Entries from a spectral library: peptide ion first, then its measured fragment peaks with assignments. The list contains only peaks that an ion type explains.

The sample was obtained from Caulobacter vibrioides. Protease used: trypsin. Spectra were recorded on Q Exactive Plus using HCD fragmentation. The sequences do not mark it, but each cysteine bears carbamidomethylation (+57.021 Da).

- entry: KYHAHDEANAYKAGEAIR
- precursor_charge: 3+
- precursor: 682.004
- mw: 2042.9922
616.340 -> 100.0 y6
744.432 -> 53.9 y7
545.305 -> 52.2 y5
772.879 -> 37.3 y14^2
808.393 -> 37.0 y15^2
569.258 -> 30.2 b10^2
907.504 -> 26.2 y8
584.952 -> 25.3 y16^3
175.119 -> 23.1 y1
209.104 -> 20.8 int(HA)
1137.499 -> 19.9 b10
372.722 -> 19.8 y7^2
639.306 -> 18.1 y17^3
876.927 -> 17.1 y16^2
359.240 -> 17.0 y3
292.165 -> 16.7 b2
1300.564 -> 9.9 b11
429.226 -> 9.9 b3
533.738 -> 9.6 b9^2
676.331 -> 8.7 precursor-NH3^3
978.531 -> 8.1 y9
301.128 -> 8.0 int(YH)
500.260 -> 6.5 b4
525.224 -> 6.5 b9-NH3^2
454.260 -> 5.8 y8^2
476.717 -> 5.5 b8^2
411.211 -> 5.1 b3-H2O
274.158 -> 5.0 b2-H2O
Confidence in the match: 99%

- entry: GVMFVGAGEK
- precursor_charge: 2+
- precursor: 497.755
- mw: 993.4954
129.102 -> 100.0 a2
104.053 -> 83.2 imm M
72.082 -> 35.2 imm V
707.372 -> 31.5 y7
560.304 -> 29.9 y6
461.236 -> 28.7 y5
157.097 -> 24.8 b2
251.121 -> 23.6 int(MF-CO)
120.081 -> 21.7 imm F
838.413 -> 20.0 y8
147.113 -> 14.4 y1
333.177 -> 12.9 y3
288.137 -> 10.9 b3
279.116 -> 10.1 int(MF)
84.082 -> 6.7 imm K-NH3
404.215 -> 6.6 y4
102.056 -> 3.2 imm E
130.086 -> 2.6 y1-NH3
84.045 -> 2.5 imm E-H2O
187.071 -> 2.5 int(GE)
304.166 -> 2.4 int(FVG)
Confidence in the match: 99%

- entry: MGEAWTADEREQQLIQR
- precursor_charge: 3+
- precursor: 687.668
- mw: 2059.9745
743.883 -> 100.0 y12^2
837.425 -> 93.6 y13^2+i
836.923 -> 83.6 y13^2
600.327 -> 79.0 y9^2
965.471 -> 72.0 y16^2
872.440 -> 54.8 y14^2
189.069 -> 47.0 b2
318.112 -> 38.8 b3
693.361 -> 31.2 y11^2
258.108 -> 24.8 int(EQ)
175.119 -> 21.9 y1
936.959 -> 20.0 y15^2
159.092 -> 19.1 imm W
657.841 -> 17.4 y10^2
187.071 -> 14.4 int(GE)
389.148 -> 14.1 b4
161.074 -> 11.8 a2
956.958 -> 11.7 y16-NH3^2
201.087 -> 7.9 int(EA)
827.917 -> 6.5 y13-H2O^2
286.151 -> 5.5 y2-NH3
303.178 -> 5.2 y2
591.817 -> 4.4 y9-NH3^2
173.092 -> 3.4 int(TA)
Confidence in the match: 99%

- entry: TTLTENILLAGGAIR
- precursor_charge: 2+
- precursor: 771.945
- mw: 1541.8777
544.319 -> 100.0 y6
657.404 -> 98.1 y7
473.281 -> 94.5 y5
1227.707 -> 70.7 y12
997.624 -> 69.6 y10
203.102 -> 57.6 b2
185.092 -> 55.8 b2-H2O
883.568 -> 54.8 y9
1126.660 -> 50.3 y11
298.175 -> 42.1 b3-H2O
399.223 -> 18.3 b4-H2O
175.120 -> 17.7 y1
175.106 -> 15.5 a2
417.230 -> 14.1 b4
215.139 -> 14.0 int(TL)
345.140 -> 11.7 int(TEN)
Confidence in the match: 99%